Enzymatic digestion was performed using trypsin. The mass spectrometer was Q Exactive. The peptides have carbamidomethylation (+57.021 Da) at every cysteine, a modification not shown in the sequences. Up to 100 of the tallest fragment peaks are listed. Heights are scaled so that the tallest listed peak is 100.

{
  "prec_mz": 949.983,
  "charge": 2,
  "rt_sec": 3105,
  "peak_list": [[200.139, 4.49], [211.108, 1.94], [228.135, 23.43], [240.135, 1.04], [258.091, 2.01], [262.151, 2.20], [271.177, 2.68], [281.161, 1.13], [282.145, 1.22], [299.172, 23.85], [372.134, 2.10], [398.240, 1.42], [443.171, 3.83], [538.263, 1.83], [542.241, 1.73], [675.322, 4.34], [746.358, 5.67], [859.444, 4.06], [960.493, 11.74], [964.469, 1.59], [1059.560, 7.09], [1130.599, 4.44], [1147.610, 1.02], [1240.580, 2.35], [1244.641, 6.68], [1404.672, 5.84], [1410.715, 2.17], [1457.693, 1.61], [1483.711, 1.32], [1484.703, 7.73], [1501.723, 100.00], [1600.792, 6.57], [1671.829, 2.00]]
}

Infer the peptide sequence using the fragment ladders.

The uncharged mass of the precursor at m/z 949.983 (2+) is 1897.951 Da.

y ions, from the C-terminus, starting at water plus a proton (19.018):
y2 262.151: +243.133 = a gap (could be D + K, or R + S, in either order)
y4 538.263: +276.112 = a gap (could be E + F, in either order)
y5 675.322: +137.059 = H
y6 746.358: +71.036 = A
y7 859.444: +113.086 = L/I
y8 960.493: +101.049 = T
y9 1059.560: +99.067 = V
y10 1130.599: +71.039 = A
y11 1244.641: +114.042 = N
y12 1404.672: +160.031 = C(+57.02)
y13 1501.723: +97.051 = P
y14 1600.792: +99.069 = V
y15 1671.829: +71.037 = A
Remaining mass between the last y ion and MH+: 227.13 = a gap (could be A + R, or L/I + N, or Q + V, in either order)

From a start of one proton (1.007), the b ions read from the N-terminal end:
b2 228.135: +227.128 = a gap (could be A + R, or L/I + N, or Q + V, in either order)
b3 299.172: +71.037 = A
b4 398.240: +99.068 = V

Partial sequence: (227.128 Da)AVPCNAVTLAH(276.112 Da)(243.133 Da). Each L may be isoleucine.

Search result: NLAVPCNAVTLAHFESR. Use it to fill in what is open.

227.128 Da is NL, whose residues add up to 227.127.
276.112 Da is FE, whose residues add up to 276.111.
243.133 Da is SR, whose residues add up to 243.133.
Total: 1897.947 Da calculated, 1897.951 Da from the precursor.

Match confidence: 99%
Ion assignments:
y13	1501.72
b3	299.17
b2	228.14
y8	960.49
y13-NH3	1484.70
y9	1059.56
y11	1244.64
y14	1600.79
y12	1404.67
y6	746.36
a2	200.14
y10	1130.60
y5	675.32
y7	859.44
int(PCNA)	443.17
a3	271.18
y2	262.15
int(PCN)	372.13
int(PC)	258.09
y15	1671.83
b2-NH3	211.11
y4	538.26
int(PCNAV)	542.24
b4	398.24
y13-H2O	1483.71
b3-NH3	282.15
b3-H2O	281.16